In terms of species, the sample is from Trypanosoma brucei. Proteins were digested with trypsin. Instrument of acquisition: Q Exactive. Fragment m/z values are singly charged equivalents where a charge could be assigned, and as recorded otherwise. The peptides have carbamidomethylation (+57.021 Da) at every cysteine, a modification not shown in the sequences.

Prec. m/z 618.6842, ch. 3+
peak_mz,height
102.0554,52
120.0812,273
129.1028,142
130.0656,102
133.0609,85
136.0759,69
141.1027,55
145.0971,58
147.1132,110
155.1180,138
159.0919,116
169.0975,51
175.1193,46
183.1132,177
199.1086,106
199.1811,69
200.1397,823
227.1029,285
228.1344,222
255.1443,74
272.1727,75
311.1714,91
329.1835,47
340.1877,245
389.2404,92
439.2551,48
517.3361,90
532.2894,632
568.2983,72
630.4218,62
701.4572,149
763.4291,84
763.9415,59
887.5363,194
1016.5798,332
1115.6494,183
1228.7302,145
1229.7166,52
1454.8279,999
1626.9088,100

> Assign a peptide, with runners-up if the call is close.
#1 NLTAPELVEWALKLEK - 0.99

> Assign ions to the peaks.
y12 (1454.83); a2 (200.14); y8 (1016.58); internal PE (227.10); internal PEL (340.19); b2 (228.13); y7 (887.54); y9 (1115.65); y6 (701.46); y10 (1228.73); y1-H2O (129.10); Imm-W (159.09); y1 (147.11); internal PE-CO (199.11); y14 (1626.91); y3 (389.24); b3-H2O (311.17); y4 (517.34); y13++ (763.43); internal PELVE (568.30); y5 (630.42); internal AP-CO (141.10); Imm-E (102.06); internal AP (169.10); internal PELV (439.26); b3 (329.18)